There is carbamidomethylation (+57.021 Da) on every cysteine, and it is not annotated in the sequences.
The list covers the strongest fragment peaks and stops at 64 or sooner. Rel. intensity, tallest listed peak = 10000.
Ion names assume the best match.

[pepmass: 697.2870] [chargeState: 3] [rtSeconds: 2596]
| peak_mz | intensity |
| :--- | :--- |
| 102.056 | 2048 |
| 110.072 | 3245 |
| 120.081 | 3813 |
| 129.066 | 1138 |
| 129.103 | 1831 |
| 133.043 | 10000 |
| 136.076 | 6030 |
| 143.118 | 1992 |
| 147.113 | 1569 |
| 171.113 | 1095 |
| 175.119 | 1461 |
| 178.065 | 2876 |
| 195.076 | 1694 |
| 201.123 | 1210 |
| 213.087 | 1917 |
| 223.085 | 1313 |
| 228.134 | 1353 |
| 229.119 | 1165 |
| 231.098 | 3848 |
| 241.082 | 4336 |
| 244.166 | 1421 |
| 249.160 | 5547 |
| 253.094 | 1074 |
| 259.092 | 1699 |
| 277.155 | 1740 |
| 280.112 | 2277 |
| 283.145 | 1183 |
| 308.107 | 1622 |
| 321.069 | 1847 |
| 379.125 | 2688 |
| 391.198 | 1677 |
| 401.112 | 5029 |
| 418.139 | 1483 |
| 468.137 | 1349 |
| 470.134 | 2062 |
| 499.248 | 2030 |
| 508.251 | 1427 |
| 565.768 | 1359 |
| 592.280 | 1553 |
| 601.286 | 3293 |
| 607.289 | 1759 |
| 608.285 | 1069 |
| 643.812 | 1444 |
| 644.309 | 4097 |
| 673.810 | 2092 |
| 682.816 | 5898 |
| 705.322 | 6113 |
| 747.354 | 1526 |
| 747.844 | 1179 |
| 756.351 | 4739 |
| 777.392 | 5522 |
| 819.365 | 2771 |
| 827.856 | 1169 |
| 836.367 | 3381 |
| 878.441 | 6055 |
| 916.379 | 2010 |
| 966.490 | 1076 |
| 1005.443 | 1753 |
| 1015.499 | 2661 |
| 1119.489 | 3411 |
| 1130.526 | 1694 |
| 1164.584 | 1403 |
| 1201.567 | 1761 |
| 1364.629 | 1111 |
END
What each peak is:
607.29 → y5
777.39 → y7
878.44 → y8
1015.50 → y9
508.25 → y9^2
1130.53 → y10
565.77 → y10^2
1201.57 → y11
601.29 → y11^2
1364.63 → y12
682.82 → y12^2
756.35 → y13^2
836.37 → y14^2
916.38 → y15^2
259.09 → b2
499.25 → y9-18^2
592.28 → y11-18^2
673.81 → y12-18^2
747.84 → y13-17^2
827.86 → y14-17^2
241.08 → b2-18
401.11 → b3-18
102.06 → a1
231.10 → a2
143.12 → int. GL-28
171.11 → int. GL
253.09 → int. DH
280.11 → int. CF-28
308.11 → int. CF
321.07 → int. CC
468.14 → int. CCF
110.07 → immonium H
120.08 → immonium F
133.04 → immonium C(cam)
136.08 → immonium Y
Match: EECCFYADHTGLVRDSM
Reliability: uncertain
Lower-ranked matches: EECCFYADHTGIVRDSM (uncertain)
The I/L forms fit the peaks equally well.
Neutral mass: 2088.839 Da

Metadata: The study covers Homo sapiens and Mus musculus. Sample details: strain: AsPC-1 (pancreatic cancer cell line); material: exosomes from cell culture supernatant; extract: sequential ultracentrifugation, tryptic digest. The protease used was trypsin. Acquired with HCD fragmentation.